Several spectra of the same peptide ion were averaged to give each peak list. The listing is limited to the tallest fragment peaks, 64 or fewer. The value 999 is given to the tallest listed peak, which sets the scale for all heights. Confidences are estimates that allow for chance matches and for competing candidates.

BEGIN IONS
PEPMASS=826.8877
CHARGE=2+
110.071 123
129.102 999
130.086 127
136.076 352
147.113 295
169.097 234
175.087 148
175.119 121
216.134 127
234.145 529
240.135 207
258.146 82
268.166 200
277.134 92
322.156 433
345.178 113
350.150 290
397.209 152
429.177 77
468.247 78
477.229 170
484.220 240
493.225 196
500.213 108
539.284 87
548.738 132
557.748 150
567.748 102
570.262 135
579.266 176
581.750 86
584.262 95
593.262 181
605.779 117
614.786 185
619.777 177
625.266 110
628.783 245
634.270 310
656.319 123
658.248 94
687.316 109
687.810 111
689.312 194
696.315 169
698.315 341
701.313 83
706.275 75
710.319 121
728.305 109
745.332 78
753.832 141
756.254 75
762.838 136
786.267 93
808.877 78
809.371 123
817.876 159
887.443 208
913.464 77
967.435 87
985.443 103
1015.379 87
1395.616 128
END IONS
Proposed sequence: EKPAVLGHDEAAYSK plus a potassium ion in place of a proton (+37.956 Da), site not determined - high, 98%
Source protein: Peptidoglycan-associated lipoprotein (pal, P0A912)
Protein positions: 151-165
Peak annotations: 129.102 = y1-H2O+ | 234.145 = y2+ | 136.076 = immonium Y | 698.315 = y13++ | 147.113 = y1+ | 628.783 = b12++ | 484.220 = b9-H2O++ | 169.097 = internal PA | 240.135 = b2-H2O+ | 268.166 = internal PAV | 493.225 = b9++ | 689.312 = y13-H2O++ | 593.262 = b11++ | 619.777 = b12-H2O++ | 817.876 = parent-H2O++ | 397.209 = y3+ | 557.748 = b10++ | 753.832 = b14++ | 548.738 = b10-H2O++ | 1395.616 = y13+ | 216.134 = y2-H2O+ | 130.086 = y1-NH3+ | 110.071 = immonium H | 710.319 = b13++ | 985.443 = b9+ | 584.262 = b11-H2O++ | 967.435 = b9-H2O+ | 1015.379 = y9+ | 539.284 = y5+ | 701.313 = b13-H2O++ | 258.146 = b2+ | 468.247 = y4+ | 745.332 = b14-NH3++

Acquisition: Organism of origin: Escherichia coli. MS/MS fragmentation: HCD.